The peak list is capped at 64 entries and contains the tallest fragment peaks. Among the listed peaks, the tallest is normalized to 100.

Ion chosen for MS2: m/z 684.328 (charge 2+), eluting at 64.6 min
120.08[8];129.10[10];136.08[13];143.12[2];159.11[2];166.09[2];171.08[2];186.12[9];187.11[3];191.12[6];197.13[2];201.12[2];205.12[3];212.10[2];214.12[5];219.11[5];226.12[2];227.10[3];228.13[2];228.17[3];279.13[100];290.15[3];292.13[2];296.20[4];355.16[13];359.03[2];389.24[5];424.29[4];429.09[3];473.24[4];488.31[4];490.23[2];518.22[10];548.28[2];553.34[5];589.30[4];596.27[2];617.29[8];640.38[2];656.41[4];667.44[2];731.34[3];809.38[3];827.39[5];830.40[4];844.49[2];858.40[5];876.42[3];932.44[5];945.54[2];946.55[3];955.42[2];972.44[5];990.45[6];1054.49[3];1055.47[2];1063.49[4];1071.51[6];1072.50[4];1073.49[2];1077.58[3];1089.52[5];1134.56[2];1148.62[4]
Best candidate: NVTGTPEQYVPY (0.90)
Modified residues: none | Theoretical neutral mass: 1366.6405 Da | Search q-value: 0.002 | From protein: NADH dehydrogenase [ubiquinone] 1 alpha subcomplex subunit 12 (NDUFA12, Q9UI09) | Protein positions: 116-127 | Taxon: Homo sapiens
Matched peaks:
imm Y: 136.08
a(2): 186.12
internal VP: 197.13
internal VT: 201.12
b(2): 214.12
internal PE: 227.10
y(2): 279.13
internal QY: 292.13
b(4)-NH3: 355.16
b(5): 473.24
internal PEQY: 518.22
internal PEQYV: 617.29
b(8)-H2O: 809.38
b(8): 827.39
b(9)-H2O: 972.44
b(9): 990.45
b(10)-H2O: 1071.51
b(10)-NH3: 1072.50
b(10): 1089.52

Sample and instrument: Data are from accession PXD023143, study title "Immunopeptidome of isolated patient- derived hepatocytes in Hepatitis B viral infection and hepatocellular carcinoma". The sample derives from Homo sapiens. The sample: extract: HLA-I bound peptides (immunoprecipitation). The experiment did not involve protease digestion of the sample. Acquisition details: instrument Orbitrap Fusion Lumos, fragmentation HCD.